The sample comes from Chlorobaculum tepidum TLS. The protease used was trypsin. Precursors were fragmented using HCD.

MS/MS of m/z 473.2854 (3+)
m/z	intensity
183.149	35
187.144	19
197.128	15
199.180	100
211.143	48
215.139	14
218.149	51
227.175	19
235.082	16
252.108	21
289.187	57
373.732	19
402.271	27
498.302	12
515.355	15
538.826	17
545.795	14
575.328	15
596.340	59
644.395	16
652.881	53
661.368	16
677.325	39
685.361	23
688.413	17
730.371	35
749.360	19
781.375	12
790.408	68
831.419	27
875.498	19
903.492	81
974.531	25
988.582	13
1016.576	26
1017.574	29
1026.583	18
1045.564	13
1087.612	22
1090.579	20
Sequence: LIDRYLELIAAK
Confidence in the match: 0.99
Other contenders: none
Modified residues: none
Formula: C66H112N16O18
Theoretical neutral mass: 1416.8341 Da
Precursor mass error: +0.2 ppm
Explained intensity: 52%
From protein: Glycosyl transferase (CT1882, Q8KBA7)
Position in protein: 362-373
Protein's organism: Chlorobaculum tepidum
Peak assignments:
m/z 218.149: y2
m/z 289.187: y3
m/z 402.271: y4
m/z 515.355: y5
m/z 644.395: y6
m/z 538.826: y9(2+)
m/z 596.340: y10(2+)
m/z 652.881: y11(2+)
m/z 227.175: b2
m/z 498.302: b4
m/z 661.368: b5
m/z 903.492: b7
m/z 1016.576: b8
m/z 199.180: a2
m/z 875.498: a7
m/z 988.582: a8
m/z 1017.574: b8 isotope
Another precursor seems to contribute: ILNHPLIPLVHHGM[Oxidation]VGK [z=4] - b5 575.328, b6 688.413, y7 781.375, y10 1090.579